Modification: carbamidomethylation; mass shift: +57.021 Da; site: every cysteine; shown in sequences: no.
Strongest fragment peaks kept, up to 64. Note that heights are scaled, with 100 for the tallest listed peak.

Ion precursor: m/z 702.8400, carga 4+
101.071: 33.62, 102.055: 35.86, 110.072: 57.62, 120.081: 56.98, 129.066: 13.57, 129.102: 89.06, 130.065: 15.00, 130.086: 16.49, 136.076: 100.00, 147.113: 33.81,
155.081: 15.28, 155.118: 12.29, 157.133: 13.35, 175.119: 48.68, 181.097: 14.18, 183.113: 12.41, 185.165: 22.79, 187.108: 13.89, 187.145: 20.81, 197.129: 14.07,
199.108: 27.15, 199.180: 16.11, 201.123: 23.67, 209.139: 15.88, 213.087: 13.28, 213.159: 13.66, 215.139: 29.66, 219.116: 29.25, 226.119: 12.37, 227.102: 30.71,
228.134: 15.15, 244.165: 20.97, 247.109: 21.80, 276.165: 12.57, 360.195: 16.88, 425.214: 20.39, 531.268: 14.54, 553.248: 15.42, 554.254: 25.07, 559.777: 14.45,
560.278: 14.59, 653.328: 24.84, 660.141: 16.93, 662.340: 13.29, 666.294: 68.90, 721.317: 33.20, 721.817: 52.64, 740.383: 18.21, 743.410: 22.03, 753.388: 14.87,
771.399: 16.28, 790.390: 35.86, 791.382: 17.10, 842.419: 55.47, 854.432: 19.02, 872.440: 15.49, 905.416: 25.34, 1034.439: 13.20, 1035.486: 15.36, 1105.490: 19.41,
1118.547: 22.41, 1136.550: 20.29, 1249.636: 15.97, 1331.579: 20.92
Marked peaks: 175.119 is y1 +R | 425.214 is y3 +SY | 554.254 is y4 +E | 653.328 is y5 +V | 790.390 is y6 +H | 905.416 is y7 +D | 1034.439 is y8 +E | 1105.490 is y9 +A | 553.248 is y9^2+ | 1331.579 is y11 +PE | 666.294 is y11^2+ | 771.399 is b7 | 872.440 is b8 +T | 1136.550 is b10 +YT | 1249.636 is b11 +L | 721.817 is y12-18^2+ | 753.388 is b7-18 | 854.432 is b8-18 | 1118.547 is b10-18 | 559.777 is b10-18^2+ | 560.278 is b10-17^2+ | 102.055 is a1 | 185.165 is internal-LV-28 | 187.145 is internal-TL-28 | 197.129 is internal-TL-18 | 199.108 is internal-Q[Deamidated]P-28 | 213.159 is internal-LV | 215.139 is internal-TL | 227.102 is internal-Q[Deamidated]P | 110.072 is imm(H) | 136.076 is imm(Y)
Best hit: EGTLRVDTYTLVQ[Deamidated]PEAEDHVESYR (50%); alternatively EGTLRVDTYTLVQPEAEDHVESYR isolated at M+1 (45%)
Either deamidation, or the instrument picked a heavier isotope.
Protein: NFX1-type zinc finger-containing protein 1 (ZNFX1, Q9P2E3)
Protein positions: 311-334
Organism: Homo sapiens
Measured neutral mass: 2807.331 Da

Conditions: The origin of the sample is Homo sapiens. Conditions of this sample: material: peripheral blood mononuclear cells; treatment: inflammatory stimulation; extract: cytoplasmic protein fraction; method: Q Exactive, shotgun LC-MS/MS. Proteolytic enzyme: trypsin. Acquired with HCD fragmentation.